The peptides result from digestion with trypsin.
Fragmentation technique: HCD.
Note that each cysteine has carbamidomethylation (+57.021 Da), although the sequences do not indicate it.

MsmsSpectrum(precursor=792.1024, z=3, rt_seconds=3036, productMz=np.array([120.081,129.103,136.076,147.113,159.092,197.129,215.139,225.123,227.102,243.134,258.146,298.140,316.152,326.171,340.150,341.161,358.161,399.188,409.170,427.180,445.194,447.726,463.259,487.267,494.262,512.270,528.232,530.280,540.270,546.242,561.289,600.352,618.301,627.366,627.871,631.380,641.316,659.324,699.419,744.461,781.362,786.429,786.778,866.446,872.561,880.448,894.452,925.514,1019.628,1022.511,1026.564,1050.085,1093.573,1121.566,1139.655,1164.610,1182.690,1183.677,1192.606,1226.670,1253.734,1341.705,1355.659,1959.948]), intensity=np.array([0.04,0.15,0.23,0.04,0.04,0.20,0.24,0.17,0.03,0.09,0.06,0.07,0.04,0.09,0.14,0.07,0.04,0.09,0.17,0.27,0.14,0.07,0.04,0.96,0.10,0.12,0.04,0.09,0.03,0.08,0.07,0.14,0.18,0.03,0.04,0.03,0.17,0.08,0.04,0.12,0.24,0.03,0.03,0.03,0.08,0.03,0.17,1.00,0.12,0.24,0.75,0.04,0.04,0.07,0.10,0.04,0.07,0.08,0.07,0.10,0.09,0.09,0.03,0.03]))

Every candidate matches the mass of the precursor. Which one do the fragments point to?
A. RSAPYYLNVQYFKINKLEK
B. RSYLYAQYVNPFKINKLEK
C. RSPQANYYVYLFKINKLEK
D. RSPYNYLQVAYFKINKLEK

Chosen: D (RSPYNYLQVAYFKINKLEK). Per candidate, the matched b and y ions number 9 for A, 7 for B, 8 for C and 18 for D.

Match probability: 99%
Fragment matches:
y1 +K	147.113
y5	631.380
y6 +I	744.461
y7 +K	872.561
y8 +F	1019.628
y9 +Y	1182.690
y10 +A	1253.734
y10 2+	627.366
b5	618.301
b6 +Y	781.362
b7 +L	894.452
b7 2+	447.726
b8 +Q	1022.511
b9 +V	1121.566
b9 2+	561.289
b10 +A	1192.606
b11 +Y	1355.659
b17 2+	1050.085
y1-H2O	129.103
y2-H2O	258.146
a10	1164.610
prec-NH3 3+	786.429
F immonium	120.081
Y immonium	136.076
y10 2+ isotope	627.871